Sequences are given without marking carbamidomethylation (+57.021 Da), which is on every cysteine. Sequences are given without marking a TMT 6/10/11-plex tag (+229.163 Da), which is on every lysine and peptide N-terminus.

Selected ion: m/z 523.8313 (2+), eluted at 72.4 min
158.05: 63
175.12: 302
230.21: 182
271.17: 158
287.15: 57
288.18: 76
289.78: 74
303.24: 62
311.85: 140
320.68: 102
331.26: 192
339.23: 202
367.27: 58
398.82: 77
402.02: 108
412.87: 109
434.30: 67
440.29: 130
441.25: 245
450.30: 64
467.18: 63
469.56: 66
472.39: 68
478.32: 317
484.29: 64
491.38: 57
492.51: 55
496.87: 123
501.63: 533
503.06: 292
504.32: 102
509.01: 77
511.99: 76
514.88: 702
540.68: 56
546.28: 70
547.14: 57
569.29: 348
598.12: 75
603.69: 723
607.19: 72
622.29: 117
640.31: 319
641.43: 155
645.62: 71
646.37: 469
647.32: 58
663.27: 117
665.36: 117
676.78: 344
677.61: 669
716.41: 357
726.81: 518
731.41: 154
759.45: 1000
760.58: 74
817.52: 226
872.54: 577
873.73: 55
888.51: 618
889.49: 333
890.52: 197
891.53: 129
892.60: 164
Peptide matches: {"TFPAILR": 0.99}
Modifications: only the fixed ones | Molecular formula: C47[13C]4H84N11[15N]O11 | Mass error: -0.6 ppm | Intensity explained: 37% | Source protein: N-acetylglucosamine-6-sulfatase (GNS, P15586) | Organism: Homo sapiens | Specificity: one end was not made by the enzyme | Stretches of unproven order: none
Marked peaks: 759.45: b5 | 514.88: prec-H2O^2 | 872.54: b6 | 646.37: b4 | 716.41: y6 | 569.29: y5 | 478.32: b2 | 175.12: y1 | 331.26: b1 | 271.17: y2-NH3 | 288.18: y2 | 760.58: b5+i | 472.39: y4 | 450.30: a2 | 158.05: y1-NH3 | 303.24: a1 | 647.32: b4+i | 873.73: b6+i

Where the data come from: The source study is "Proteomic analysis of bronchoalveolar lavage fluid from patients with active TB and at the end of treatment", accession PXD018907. Organism of origin: Homo sapiens. BALF supernatant filtered, concentrated, albumin/IgG depleted, acetone precipitated, FASP trypsin digestion, TMT 10-plex labelling, pooled, C18 StageTip high-pH fractionation (10 fractions); nanoLC C18, Orbitrap Fusion Lumos, positive DDA SPS-MS3. The sample: material: bronchoalveolar lavage fluid supernatant; mixed groups: active TB pretreatment and end of treatment in one TMT set; extract: albumin and IgG depleted, C18 StageTip fractionated peptides; fraction: fraction 8. The digesting enzyme was trypsin. The peptide ions were fragmented by CID; the mass spectrometer was Orbitrap Fusion Lumos. Fragments were measured at unit resolution, so match them within 0.5 m/z.